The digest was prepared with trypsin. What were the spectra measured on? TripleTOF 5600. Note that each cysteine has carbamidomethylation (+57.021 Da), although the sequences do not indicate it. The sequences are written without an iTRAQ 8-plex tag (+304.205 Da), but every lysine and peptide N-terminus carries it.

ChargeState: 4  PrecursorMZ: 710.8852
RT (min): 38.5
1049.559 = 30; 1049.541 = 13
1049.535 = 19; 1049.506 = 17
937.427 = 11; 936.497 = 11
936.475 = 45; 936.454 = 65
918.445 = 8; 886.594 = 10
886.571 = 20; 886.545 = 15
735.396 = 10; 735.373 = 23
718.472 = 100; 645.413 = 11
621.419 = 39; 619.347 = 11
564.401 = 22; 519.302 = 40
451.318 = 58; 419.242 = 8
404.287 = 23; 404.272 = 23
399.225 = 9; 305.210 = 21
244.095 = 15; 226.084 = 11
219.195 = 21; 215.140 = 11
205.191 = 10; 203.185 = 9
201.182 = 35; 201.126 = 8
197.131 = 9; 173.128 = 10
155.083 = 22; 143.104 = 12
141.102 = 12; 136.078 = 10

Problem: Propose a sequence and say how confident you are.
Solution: VDTDSNLFTTITVNEPAPGLK
Assignment confidence: 99%
Competing matches: none

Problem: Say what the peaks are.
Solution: [(451.318, "y(1)"), (564.401, "y(2)"), (621.419, "y(3)"), (718.472, "y(4)"), (886.571, "y(6)"), (404.287, "b(1)"), (519.302, "b(2)"), (735.373, "b(4)"), (936.454, "b(6)"), (1049.541, "b(7)"), (918.445, "b(6)-H2O"), (155.083, "internal PG"), (215.140, "internal TI"), (305.210, "whole tag")]